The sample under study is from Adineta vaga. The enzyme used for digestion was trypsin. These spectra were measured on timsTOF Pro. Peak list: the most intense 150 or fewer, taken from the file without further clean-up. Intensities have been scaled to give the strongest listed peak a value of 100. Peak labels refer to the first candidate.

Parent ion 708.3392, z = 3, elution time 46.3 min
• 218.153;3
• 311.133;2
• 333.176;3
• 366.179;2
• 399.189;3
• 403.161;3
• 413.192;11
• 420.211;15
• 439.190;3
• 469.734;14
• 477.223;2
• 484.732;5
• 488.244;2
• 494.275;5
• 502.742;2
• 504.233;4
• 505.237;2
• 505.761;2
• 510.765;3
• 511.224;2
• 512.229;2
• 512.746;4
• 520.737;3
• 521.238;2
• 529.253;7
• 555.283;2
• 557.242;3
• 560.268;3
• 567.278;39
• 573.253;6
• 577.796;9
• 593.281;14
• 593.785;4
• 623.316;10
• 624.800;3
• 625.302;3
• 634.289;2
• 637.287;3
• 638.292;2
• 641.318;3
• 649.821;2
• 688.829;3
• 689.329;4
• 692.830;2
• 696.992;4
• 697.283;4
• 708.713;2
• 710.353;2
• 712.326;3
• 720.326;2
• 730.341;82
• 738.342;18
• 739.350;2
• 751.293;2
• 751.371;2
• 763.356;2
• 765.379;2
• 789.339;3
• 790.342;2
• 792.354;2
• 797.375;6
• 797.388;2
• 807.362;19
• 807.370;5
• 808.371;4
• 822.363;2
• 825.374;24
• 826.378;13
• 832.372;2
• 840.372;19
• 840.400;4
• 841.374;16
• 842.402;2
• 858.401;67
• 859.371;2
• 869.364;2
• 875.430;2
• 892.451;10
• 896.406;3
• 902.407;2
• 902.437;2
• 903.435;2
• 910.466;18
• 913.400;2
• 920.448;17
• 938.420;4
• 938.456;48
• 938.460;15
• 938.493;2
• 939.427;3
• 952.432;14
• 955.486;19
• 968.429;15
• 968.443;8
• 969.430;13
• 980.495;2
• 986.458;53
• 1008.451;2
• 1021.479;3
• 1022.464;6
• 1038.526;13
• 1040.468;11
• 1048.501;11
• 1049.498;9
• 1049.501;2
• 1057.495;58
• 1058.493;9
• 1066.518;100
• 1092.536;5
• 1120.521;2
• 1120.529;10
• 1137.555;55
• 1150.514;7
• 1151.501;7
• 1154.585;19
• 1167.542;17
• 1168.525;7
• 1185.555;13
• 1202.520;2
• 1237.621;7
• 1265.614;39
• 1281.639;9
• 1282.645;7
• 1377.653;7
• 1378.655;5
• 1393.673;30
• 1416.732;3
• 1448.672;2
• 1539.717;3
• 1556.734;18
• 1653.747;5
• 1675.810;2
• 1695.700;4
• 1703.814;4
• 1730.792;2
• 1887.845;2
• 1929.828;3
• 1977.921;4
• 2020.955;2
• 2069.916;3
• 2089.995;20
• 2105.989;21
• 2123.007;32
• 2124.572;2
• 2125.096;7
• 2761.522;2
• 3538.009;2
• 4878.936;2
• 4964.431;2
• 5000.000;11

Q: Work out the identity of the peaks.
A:
m/z 1066.518: b9
m/z 730.341: y6
m/z 858.401: y7
m/z 1057.495: y9
m/z 1137.555: b10
m/z 986.458: y8
m/z 938.456: b8
m/z 1265.614: b11
m/z 567.278: y5
m/z 2123.007: precursor
m/z 1393.673: b12
m/z 825.374: b7
m/z 807.362: b7-H2O
m/z 1556.734: b13
m/z 910.466: a8
m/z 738.342: b6
m/z 1167.542: y10-H2O
m/z 920.448: b8-H2O
m/z 420.211: y4
m/z 469.734: b8++
m/z 593.281: y10++
m/z 1185.555: y10
m/z 826.378: b7 isotope
m/z 1038.526: a9
m/z 1048.501: b9-H2O
m/z 413.192: b7++
m/z 1040.468: y9-NH3
m/z 1120.529: b10-NH3
m/z 623.316: b5
m/z 1058.493: y9 isotope
m/z 1049.498: b9-H2O isotope
m/z 968.443: y8-H2O
m/z 529.253: y9++
m/z 1168.525: y10-NH3
m/z 1237.621: a11
m/z 797.375: a7
m/z 494.275: b4
m/z 484.732: y8-H2O++
m/z 1703.814: b14
m/z 808.371: b7-H2O isotope
m/z 593.785: y10++ isotope
m/z 689.329: b12-NH3++ isotope
m/z 712.326: y6-H2O
m/z 520.737: y9-NH3++
m/z 625.302: b11-NH3++ isotope
m/z 218.153: y2
m/z 333.176: y3
m/z 624.800: b11-NH3++
m/z 688.829: b12-NH3++
m/z 1539.717: b13-NH3
m/z 739.350: b6 isotope
m/z 1675.810: a14
m/z 1049.501: b9-H2O isotope
m/z 521.238: y9-NH3++ isotope
m/z 649.821: y11++
m/z 1887.845: b16-H2O
m/z 720.326: b6-H2O
m/z 366.179: internal-HDL

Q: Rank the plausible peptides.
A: KHDLEDSLQAQQYFSDAK, 0.99

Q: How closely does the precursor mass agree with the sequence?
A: Calculated m/z 708.3395 implies an error of -0.4 ppm.

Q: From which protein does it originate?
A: Spectrin alpha chain (EDS130_LOCUS7387, A0A813WB21, Adineta ricciae), residues 789 to 806 (not unique: other genes encoding it, 10).

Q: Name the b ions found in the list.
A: b4, b5, b6, b7, b8, b9, b10, b11, b12, b13 and b14.